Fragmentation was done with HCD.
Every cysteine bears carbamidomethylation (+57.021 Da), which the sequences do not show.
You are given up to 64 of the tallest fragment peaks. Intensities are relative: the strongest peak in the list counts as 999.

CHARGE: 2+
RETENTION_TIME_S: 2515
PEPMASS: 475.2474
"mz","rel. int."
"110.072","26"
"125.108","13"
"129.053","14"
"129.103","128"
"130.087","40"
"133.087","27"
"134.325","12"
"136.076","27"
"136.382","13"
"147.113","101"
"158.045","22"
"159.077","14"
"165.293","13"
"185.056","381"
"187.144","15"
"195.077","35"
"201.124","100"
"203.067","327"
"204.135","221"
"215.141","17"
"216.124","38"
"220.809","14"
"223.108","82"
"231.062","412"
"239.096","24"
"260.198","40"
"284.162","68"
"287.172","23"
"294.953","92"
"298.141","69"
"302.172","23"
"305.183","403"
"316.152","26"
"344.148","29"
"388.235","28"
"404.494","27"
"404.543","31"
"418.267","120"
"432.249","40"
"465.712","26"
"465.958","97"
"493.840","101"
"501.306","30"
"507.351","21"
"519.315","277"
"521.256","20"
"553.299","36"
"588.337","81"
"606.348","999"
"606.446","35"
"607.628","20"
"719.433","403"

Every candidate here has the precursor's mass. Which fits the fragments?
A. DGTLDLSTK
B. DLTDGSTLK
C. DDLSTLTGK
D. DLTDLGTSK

C fits best. How many b and y ions does each candidate match? 1 for A, 2 for B, 9 for C and 1 for D.

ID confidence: 99%
Identified fragments:
y1-H2O: 129.103
y1-NH3: 130.087
y1: 147.113
int TG: 159.077
int TL-CO: 187.144
y4-NH3++: 201.124
a2: 203.067
y2: 204.135
int TL: 215.141
b2: 231.062
int LST-H2O: 284.162
y3-H2O: 287.172
int LST: 302.172
y3: 305.183
a3: 316.152
b3: 344.148
y4: 418.267
y5-H2O: 501.306
y5: 519.315
y6-H2O: 588.337
y6: 606.348
y7: 719.433